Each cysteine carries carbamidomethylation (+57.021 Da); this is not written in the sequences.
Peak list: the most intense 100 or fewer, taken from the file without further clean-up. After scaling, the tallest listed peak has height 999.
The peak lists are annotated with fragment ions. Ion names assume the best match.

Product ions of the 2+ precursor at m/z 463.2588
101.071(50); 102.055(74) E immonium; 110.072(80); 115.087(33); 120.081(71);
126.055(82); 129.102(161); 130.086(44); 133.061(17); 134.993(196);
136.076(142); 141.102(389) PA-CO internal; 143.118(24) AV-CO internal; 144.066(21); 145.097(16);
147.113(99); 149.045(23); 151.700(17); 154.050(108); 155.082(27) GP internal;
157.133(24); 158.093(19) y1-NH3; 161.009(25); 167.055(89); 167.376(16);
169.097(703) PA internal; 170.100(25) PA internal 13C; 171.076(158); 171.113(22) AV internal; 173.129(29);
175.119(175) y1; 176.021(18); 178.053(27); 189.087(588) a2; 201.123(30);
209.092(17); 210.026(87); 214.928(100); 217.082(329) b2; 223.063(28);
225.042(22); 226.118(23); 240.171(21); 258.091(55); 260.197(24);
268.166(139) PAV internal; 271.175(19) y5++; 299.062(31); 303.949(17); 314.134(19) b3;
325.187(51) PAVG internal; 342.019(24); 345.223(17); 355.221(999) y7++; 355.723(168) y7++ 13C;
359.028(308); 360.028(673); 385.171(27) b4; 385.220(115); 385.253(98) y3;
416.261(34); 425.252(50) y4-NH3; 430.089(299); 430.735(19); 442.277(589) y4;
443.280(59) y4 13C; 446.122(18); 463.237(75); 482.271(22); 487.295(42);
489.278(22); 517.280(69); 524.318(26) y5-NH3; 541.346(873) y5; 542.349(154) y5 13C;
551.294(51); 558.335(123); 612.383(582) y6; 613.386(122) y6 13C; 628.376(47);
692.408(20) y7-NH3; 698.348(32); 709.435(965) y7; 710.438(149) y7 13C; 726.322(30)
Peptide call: SEPAVGPLR - 0.99
PTMs: none | Molecular formula: C40H68N12O13 | Calculated monoisotopic mass: 924.5029 Da | Error: +0.2 ppm | Bond coverage: 6 of 8 | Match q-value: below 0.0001 | Protein's organism: Mus musculus | Precursor neutral mass: 924.503 Da

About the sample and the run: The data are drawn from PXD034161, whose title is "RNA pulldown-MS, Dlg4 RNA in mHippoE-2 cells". The sample under study is from Mus musculus. The sample: strain: mHippoE-2; material: hippocampal cell line lysate; extract: RNA pulldown, streptavidin-agarose, biotin elution. The sample was digested using trypsin. Mass spectrometer: Q Exactive HF.